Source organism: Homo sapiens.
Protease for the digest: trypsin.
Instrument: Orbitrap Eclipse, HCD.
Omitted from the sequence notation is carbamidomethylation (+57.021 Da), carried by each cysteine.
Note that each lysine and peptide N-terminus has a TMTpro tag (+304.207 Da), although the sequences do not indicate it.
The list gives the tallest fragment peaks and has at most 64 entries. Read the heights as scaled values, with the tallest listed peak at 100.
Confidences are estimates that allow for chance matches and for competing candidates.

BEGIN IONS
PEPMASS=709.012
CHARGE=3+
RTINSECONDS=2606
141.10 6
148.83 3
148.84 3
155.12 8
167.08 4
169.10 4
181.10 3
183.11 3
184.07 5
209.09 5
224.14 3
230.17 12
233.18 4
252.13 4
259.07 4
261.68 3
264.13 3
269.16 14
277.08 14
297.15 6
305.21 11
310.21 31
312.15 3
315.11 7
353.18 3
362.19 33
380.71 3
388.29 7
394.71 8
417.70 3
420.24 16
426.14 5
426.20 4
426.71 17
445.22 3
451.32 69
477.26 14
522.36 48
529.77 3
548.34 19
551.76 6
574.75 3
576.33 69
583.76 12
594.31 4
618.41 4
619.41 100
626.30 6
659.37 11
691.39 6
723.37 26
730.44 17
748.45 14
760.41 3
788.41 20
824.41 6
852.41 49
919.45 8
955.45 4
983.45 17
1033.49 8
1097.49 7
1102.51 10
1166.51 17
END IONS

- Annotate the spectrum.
  y3 619.41
y1 451.32
b3 576.33
b5 852.41
y2 522.36
y3^2 310.21
b4 723.37
b5-CH4SO 788.41
a3 548.34
y4-H2O 730.44
b8-H3PO4 1166.51
b6 983.45
b1 420.24
y4 748.45
b2 477.26
M[+15.9949]E internal 277.08
whole tag 305.21
b4-CH4SO 659.37
b7-CH4SO 1033.49
b6-CH4SO 919.45
b7 1097.49
PA-CO internal 141.10
a5 824.41
a6 955.45
PA internal 169.10
M[+15.9949]E-H2O internal 259.07
y2^2 261.68

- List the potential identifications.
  {"DGVM[+15.9949]EMNS[+79.9663]IEPAK": "high, 99%"}